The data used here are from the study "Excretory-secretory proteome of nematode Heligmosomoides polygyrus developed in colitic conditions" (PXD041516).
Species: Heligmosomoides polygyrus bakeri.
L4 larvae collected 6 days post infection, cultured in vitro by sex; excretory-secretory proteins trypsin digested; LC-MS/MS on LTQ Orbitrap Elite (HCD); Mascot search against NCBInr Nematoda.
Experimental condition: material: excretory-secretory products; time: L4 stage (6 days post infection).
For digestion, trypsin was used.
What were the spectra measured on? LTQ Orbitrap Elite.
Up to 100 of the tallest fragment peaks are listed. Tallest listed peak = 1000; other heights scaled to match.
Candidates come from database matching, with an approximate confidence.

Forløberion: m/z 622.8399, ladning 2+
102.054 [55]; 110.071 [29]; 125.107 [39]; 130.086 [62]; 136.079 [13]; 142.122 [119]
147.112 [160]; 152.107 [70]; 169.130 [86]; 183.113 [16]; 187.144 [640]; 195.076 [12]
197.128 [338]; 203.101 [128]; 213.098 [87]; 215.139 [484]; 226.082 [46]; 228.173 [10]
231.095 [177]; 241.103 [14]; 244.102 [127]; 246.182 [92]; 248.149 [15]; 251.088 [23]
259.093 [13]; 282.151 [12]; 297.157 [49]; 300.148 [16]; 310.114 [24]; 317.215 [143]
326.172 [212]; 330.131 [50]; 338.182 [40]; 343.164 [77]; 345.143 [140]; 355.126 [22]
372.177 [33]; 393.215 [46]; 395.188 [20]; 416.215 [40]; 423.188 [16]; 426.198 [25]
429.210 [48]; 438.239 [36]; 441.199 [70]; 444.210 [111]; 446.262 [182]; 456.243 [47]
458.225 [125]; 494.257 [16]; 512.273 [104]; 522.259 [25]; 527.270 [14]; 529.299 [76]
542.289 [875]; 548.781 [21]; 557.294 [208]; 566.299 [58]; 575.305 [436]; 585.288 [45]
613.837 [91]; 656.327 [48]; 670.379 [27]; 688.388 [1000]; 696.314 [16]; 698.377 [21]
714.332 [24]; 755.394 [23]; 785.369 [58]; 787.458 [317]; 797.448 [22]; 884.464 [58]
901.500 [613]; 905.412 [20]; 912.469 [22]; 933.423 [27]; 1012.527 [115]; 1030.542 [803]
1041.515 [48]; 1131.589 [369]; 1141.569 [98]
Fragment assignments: 147.112 [y1+ +K], 246.182 [y2+ +V], 317.215 [y3+ +A], 446.262 [y4+ +E], 575.305 [y5+ +E], 688.388 [y6+ +I], 787.458 [y7+ +V], 901.500 [y8+ +N], 1030.542 [y9+ +E], 1131.589 [y10+ +T], 566.299 [y10++], 215.139 [b2+ +LT], 458.225 [b4+ +EN], 557.294 [b5+ +V], 670.379 [b6+ +I], 130.086 [y1-NH3+], 1012.527 [y9-H2O+], 197.128 [b2-H2O+], 326.172 [b3-H2O+], 441.199 [b4-NH3+], 187.144 [a2+], 529.299 [a5+], 613.837 [p-H2O++], 259.093 [int. EE], 330.131 [int. EEA], 343.164 [int. ENV], 345.143 [int. TEN], 372.177 [int. IEE], 444.210 [int. TENV], 456.243 [int. ENVI], 102.054 [imm(E)]
Candidates, best first:
1) LTENVIEEAVK - 99%
Mods: none
Formula: C54H93N13O20
Monoisotopic mass: 1243.6660 Da
Protein: Saposin B-type domain-containing protein (HPBE_LOCUS24235, A0A183GNG6)
Residues: 48-58
Taxon: Heligmosomoides polygyrus
Measured neutral mass: 1243.665 Da
Residues the ladder does not order: none